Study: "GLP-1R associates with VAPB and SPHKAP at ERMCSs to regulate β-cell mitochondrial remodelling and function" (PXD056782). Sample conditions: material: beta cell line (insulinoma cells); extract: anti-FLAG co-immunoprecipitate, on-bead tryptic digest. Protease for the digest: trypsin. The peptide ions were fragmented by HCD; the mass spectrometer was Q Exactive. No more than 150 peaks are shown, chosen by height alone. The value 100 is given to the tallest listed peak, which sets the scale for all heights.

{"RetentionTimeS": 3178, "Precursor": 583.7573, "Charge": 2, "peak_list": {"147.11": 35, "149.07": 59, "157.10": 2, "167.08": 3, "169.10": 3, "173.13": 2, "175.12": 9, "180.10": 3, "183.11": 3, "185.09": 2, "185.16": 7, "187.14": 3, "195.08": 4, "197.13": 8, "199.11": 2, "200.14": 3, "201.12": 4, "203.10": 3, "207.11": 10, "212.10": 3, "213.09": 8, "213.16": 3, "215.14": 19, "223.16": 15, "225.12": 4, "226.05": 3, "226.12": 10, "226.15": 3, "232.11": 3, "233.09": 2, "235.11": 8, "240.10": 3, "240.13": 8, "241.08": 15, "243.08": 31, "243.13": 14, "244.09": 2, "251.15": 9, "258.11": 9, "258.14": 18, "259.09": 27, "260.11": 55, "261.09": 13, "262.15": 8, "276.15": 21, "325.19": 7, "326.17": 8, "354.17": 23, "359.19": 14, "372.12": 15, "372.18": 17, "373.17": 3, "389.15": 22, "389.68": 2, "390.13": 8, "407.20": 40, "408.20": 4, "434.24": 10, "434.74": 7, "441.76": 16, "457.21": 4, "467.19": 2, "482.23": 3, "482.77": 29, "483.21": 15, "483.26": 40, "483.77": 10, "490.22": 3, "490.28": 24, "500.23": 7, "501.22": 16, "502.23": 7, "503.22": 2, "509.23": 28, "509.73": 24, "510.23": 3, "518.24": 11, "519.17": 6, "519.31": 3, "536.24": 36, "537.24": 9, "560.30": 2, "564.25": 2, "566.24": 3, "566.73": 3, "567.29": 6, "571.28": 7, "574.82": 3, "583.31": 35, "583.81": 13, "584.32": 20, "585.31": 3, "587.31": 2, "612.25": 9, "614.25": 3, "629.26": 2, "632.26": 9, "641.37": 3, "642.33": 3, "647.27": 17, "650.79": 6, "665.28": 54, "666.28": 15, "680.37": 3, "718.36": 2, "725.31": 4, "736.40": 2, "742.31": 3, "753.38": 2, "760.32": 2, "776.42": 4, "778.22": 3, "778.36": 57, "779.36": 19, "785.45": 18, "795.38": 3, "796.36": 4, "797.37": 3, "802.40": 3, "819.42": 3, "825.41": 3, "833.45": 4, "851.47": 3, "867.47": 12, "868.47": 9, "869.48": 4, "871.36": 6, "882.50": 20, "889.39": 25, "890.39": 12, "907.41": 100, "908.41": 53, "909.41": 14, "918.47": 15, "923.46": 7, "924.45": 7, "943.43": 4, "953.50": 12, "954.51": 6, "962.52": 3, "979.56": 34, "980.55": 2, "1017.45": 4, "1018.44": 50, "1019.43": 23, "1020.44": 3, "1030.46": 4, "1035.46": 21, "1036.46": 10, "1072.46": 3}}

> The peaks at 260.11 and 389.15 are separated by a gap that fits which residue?
The gap equals 129.04 and corresponds to glutamate (E), which has a residue mass of 129.04.

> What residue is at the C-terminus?
Lysine, written K.

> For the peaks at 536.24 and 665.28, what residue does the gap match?
The two peaks differ by 129.04; this matches glutamate (E), residue mass 129.04.

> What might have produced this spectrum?
MQEIEEMEK 0.99

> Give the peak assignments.
147.11 = y1, 215.14 = int. EI-CO, 225.12 = int. EI-H2O, 232.11 = a2, 233.09 = int. EM-CO, 240.10 = int. QE-H2O, 241.08 = int. EE-H2O, 243.08 = b2-NH3, 243.13 = int. EI, 258.11 = int. QE, 258.14 = y2-H2O, 259.09 = int. EE, 260.11 = b2, 261.09 = int. EM, 276.15 = y2, 354.17 = int. EIE-H2O, 372.12 = b3-NH3, 372.18 = int. EIE, 389.15 = b3, 389.68 = y6²⁺, 390.13 = int. EEM, 407.20 = y3, 408.20 = y3 M+1, 501.22 = int. EIEE, 502.23 = int. EIEE M+1, 503.22 = int. IEEM, 509.23 = y8-H2O²⁺, 509.73 = y8-H2O²⁺ M+1, 510.23 = y8-H2O²⁺ M+2, 518.24 = y8²⁺, 519.17 = int. EEME, 536.24 = y4, 537.24 = y4 M+1, 614.25 = b5-NH3, 647.27 = y5-H2O, 665.28 = y5, 666.28 = y5 M+1, 742.31 = b6-H2O, 760.32 = b6, 778.36 = y6, 779.36 = y6 M+1, 907.41 = y7, 908.41 = y7 M+1, 909.41 = y7 M+2, 1017.45 = y8-H2O, 1018.44 = y8-NH3, 1035.46 = y8, 1036.46 = y8 M+1

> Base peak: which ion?
That peak, m/z 907.41, is y7: the last 7 residues (EIEEMEK), charge 1+.